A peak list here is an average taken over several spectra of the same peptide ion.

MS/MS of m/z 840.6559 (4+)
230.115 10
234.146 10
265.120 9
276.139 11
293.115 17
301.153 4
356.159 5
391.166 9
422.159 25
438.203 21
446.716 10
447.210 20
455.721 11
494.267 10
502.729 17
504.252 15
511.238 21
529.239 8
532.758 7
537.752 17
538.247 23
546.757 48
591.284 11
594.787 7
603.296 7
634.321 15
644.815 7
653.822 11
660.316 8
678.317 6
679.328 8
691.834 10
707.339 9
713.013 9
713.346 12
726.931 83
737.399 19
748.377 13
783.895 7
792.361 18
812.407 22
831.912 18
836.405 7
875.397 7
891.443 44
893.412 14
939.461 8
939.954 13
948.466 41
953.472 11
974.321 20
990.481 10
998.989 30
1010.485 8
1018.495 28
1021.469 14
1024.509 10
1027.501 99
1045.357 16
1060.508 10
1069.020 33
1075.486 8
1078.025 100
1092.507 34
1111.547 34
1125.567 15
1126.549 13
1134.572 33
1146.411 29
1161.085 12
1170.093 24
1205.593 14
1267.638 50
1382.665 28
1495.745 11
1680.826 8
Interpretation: M[+15.9949]KDLSSNTQALTGTNTGGAIDGVSATDRSPYSK
Confidence: 0.99
Modified residues: oxidation on M1; Chemical formula: C137H227N41O55S; Explained intensity: 76%; Order not shown by the fragments: M1-K2, G22-V23, T26-D27, R28-S29, P30-Y31, S32-K33
Ions assigned:
230.115 TQ internal
234.146 y2
276.139 b2
301.153 TQA internal
391.166 b3
438.203 b8-H2O++
447.210 b8++
494.267 y4
502.729 b9-NH3++
504.252 b4
511.238 b9++
537.752 b10-H2O++
538.247 b10-NH3++
546.757 b10++
591.284 b5
594.787 b11-NH3++
603.296 b11++
634.321 y12++
644.815 b12-H2O++
653.822 b12++
678.317 b6
691.834 y13++
737.399 y6
748.377 y14++
783.895 y15++
792.361 b7
812.407 y16++
836.405 p-NH3++++
875.397 b8-H2O
891.443 y18++
893.412 b8
939.461 y19-H2O++
939.954 y19-NH3++
948.466 y19++
953.472 y8
998.989 y20++
1018.495 y21-H2O++
1021.469 b9
1024.509 y9
1027.501 y21++
1069.020 y22-H2O++
1078.025 y22++
1092.507 b10
1111.547 y10
1125.567 y23-H2O++
1134.572 y23++
1161.085 y24-H2O++
1170.093 y24++
1205.593 b11
1267.638 y12
1382.665 y13
1495.745 y14
1680.826 y17

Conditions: Origin (species): Escherichia coli. Dissociation method: HCD.